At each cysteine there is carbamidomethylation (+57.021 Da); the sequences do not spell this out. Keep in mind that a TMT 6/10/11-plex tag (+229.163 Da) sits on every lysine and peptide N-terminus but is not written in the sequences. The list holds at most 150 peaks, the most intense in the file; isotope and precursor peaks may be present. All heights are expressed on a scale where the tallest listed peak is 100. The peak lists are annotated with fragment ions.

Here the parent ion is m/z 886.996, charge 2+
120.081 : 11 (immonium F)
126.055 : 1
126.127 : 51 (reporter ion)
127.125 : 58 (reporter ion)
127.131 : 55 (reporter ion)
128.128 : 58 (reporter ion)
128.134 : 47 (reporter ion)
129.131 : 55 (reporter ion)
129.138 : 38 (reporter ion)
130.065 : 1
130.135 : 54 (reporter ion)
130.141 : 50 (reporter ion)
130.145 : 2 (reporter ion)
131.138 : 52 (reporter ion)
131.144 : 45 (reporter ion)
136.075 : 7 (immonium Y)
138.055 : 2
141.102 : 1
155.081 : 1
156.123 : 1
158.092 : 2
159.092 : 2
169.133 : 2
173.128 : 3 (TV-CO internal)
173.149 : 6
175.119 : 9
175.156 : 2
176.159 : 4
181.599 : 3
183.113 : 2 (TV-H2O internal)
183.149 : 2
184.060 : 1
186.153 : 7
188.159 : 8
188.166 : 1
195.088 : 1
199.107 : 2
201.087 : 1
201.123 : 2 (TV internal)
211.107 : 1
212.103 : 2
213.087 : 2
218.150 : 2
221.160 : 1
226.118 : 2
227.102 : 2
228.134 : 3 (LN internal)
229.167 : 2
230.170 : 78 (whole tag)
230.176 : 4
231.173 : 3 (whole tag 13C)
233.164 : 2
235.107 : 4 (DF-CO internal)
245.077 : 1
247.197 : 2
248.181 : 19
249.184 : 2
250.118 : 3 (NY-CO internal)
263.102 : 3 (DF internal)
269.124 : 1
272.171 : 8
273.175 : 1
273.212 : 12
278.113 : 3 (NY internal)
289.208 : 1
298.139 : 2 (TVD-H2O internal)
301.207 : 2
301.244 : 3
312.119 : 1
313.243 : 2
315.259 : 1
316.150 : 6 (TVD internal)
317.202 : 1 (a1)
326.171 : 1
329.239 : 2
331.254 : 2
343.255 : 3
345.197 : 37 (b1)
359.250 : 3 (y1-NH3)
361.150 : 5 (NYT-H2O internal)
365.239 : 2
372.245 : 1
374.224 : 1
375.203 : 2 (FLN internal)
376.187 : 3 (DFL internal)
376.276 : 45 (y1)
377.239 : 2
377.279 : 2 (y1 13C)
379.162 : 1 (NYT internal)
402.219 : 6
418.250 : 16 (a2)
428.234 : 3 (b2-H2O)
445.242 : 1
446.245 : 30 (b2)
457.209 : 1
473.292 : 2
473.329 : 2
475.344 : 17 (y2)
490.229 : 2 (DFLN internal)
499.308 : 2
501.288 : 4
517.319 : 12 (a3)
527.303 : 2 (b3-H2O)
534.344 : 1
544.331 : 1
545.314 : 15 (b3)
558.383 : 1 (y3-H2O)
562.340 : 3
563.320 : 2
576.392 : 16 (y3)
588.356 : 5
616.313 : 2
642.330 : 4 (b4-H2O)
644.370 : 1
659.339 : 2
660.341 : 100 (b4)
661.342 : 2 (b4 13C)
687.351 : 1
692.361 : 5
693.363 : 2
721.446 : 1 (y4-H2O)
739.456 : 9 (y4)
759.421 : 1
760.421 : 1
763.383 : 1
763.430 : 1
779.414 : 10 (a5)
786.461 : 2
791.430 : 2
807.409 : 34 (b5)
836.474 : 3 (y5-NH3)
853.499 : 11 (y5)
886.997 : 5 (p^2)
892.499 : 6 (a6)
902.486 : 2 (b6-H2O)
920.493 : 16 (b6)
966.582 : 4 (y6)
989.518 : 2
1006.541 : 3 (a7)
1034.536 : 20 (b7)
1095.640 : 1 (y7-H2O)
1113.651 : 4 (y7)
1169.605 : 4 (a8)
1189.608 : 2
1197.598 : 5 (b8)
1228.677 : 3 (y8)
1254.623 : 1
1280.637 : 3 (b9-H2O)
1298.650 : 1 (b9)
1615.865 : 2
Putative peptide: DTVDFLNYTVK
Conf.: 0.99
Modifications: only the fixed ones; Elemental formula: C76[13C]8H131N15[15N]2O24; Calculated monoisotopic mass: 1771.9762 Da; Backbone bonds with an ion: 10 of 10; Measured neutral mass: 1771.977 Da

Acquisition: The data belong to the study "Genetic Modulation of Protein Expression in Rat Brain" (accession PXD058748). Species of origin: Rattus norvegicus. Sample details: material: whole brain. The proteins underwent trypsin digestion. Instrument = Orbitrap Fusion; fragmentation = HCD.